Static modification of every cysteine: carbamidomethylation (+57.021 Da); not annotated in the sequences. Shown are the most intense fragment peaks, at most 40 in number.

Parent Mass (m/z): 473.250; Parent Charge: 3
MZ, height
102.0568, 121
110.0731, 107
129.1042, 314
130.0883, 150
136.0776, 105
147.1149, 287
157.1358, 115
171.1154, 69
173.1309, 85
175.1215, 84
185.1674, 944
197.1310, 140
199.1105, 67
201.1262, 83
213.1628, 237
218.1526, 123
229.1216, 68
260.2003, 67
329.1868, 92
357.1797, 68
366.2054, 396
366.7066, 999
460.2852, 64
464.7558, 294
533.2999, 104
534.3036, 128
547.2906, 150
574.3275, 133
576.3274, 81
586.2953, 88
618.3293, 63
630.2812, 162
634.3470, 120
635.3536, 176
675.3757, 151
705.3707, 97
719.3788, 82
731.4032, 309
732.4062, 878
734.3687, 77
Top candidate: KDQEELTNLEAK, 99%
Mods: none | Theoretical neutral mass: 1416.7096 Da | Explained intensity: 21% | Bond coverage: 6 of 11 | Neutral mass: 1416.728 Da | Order not shown by the fragments: K1-E5, L9-E10
Marked peaks: 129.10: y1-H2O, 147.11: y1, 630.28: b5, 675.38: y6, 130.09: y1-NH3, 574.33: y5, 218.15: y2, 102.06: Imm-E, 329.19: y3-H2O, 201.13: y2-NH3, 460.29: y4

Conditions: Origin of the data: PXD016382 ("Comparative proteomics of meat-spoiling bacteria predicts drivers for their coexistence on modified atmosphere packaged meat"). Recorded for this sample: material: bacterial cells; medium: meat simulation medium; time: exponential growth phase. Enzymatic digestion was performed using trypsin. Instrument: Q Exactive HF-X; fragmentation: HCD.